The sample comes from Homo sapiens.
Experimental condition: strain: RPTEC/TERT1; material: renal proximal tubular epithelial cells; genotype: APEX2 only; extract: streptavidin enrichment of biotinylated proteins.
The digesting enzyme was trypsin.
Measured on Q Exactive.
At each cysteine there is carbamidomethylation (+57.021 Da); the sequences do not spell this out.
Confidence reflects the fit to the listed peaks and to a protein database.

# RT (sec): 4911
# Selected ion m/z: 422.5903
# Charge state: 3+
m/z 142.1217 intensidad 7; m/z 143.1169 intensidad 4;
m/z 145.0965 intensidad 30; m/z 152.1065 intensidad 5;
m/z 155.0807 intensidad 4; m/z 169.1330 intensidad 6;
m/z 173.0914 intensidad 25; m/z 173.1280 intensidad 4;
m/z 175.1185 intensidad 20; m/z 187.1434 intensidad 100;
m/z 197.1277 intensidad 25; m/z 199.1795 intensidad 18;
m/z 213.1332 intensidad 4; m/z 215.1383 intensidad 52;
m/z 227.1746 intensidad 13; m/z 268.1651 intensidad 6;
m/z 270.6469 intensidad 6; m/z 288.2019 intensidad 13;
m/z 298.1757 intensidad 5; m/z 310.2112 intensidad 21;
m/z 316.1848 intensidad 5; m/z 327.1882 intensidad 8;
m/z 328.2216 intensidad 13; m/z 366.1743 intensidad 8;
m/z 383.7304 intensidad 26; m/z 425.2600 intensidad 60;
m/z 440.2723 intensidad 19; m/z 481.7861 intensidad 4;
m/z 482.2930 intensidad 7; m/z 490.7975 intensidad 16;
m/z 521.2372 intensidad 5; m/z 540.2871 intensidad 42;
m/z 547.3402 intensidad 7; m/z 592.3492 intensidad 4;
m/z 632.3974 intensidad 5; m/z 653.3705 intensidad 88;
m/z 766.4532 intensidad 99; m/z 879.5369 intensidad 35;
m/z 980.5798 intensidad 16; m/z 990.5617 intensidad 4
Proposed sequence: ATLTLLLDHLR
Assignment confidence: 99%
Competing matches: none found
Calculated monoisotopic mass: 1264.7503 Da
Mass error: -1.0 ppm
Explained intensity: 95%
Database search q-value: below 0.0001
Species: Homo sapiens
Order taken from the database: A1-T2
Peak identities: y1 +R (175.1185), y2 +L (288.2019), y3 +H (425.2600), y3²⁺ (213.1332), y4 +D (540.2871), y4²⁺ (270.6469), y5 +L (653.3705), y5²⁺ (327.1882), y6 +L (766.4532), y6²⁺ (383.7304), y7 +L (879.5369), y7²⁺ (440.2723), y8 +T (980.5798), y8²⁺ (490.7975), y9²⁺ +L (547.3402), b2 +AT (173.0914), y8-H2O²⁺ (481.7861), b2-H2O (155.0807), b3-H2O (268.1651), b5-H2O (482.2930), a2 (145.0965), int(TL-CO) (187.1434), int(TL-H2O) (197.1277), int(LL-CO) (199.1795), int(TL) (215.1383), int(LL) (227.1746), int(TLT-H2O) (298.1757), int(LTL-H2O) (310.2112), int(TLT) (316.1848), int(LTL) (328.2216), int(LDH) (366.1743)